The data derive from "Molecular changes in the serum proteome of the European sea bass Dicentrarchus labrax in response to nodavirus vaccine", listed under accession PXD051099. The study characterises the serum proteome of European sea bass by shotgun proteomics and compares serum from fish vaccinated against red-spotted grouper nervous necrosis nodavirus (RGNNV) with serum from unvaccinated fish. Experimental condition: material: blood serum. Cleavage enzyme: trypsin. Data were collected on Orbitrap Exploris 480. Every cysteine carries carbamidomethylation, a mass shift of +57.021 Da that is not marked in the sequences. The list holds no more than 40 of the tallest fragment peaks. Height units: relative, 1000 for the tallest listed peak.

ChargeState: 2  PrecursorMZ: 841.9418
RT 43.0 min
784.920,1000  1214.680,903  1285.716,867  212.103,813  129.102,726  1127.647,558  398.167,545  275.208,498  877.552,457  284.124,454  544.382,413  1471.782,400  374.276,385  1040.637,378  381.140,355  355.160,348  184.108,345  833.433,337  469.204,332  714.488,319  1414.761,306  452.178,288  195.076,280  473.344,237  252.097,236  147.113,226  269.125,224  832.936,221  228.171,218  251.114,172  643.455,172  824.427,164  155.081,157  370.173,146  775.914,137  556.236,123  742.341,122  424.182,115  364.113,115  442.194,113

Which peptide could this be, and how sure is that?
NPGEASSYYAVAVVKK
Probability correct: 0.99

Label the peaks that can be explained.
y1-H2O 129.102
y1 147.113
internal-PG 155.081
a2 184.108
b2-NH3 195.076
b2 212.103
internal-VK 228.171
b3-H2O 251.114
b3-NH3 252.097
b3 269.125
y2 275.208
internal-PGE 284.124
internal-PGEA 355.160
a4 370.173
y3 374.276
b4-NH3 381.140
b4 398.167
internal-PGEAS 442.194
b5-NH3 452.178
b5 469.204
y4 473.344
y5 544.382
b6 556.236
y6 643.455
y7 714.488
y15-H2O^2 775.914
y15^2 784.920
prec-H2O^2 832.936
prec-NH3^2 833.433
y8 877.552
y10 1127.647
y11 1214.680
y12 1285.716
y13 1414.761
y14 1471.782

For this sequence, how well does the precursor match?
Since the calculated m/z is 841.9410, the error works out to +0.9 ppm.